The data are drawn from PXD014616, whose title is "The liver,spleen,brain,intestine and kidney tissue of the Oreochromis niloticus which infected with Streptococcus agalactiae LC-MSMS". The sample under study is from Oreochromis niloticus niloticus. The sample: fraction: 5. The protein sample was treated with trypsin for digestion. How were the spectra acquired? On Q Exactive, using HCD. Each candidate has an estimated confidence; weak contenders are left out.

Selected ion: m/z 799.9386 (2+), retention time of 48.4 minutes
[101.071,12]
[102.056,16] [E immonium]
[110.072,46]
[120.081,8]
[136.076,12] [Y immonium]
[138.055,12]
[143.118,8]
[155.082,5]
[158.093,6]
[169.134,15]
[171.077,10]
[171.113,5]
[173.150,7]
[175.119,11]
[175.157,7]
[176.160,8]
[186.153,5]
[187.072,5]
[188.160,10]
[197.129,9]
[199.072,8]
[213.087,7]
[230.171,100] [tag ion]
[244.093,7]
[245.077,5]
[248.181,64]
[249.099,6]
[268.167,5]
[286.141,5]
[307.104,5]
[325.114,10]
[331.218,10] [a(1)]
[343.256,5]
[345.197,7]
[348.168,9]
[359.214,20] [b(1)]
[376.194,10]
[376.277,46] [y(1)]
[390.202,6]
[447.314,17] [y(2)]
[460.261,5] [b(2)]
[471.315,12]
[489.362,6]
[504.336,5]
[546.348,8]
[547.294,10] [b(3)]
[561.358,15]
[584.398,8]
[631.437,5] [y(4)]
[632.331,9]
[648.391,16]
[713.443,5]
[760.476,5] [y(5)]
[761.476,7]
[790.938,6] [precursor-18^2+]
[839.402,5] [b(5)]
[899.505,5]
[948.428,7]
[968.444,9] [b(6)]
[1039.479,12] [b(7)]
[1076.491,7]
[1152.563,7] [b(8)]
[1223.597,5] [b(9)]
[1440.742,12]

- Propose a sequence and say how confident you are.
    [TMT6plex]-ETSYEEALAK[TMT6plex], 0.99

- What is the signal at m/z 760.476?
  m/z 760.476, ion y(5), the last 5 residues (EALAK), charge 1+.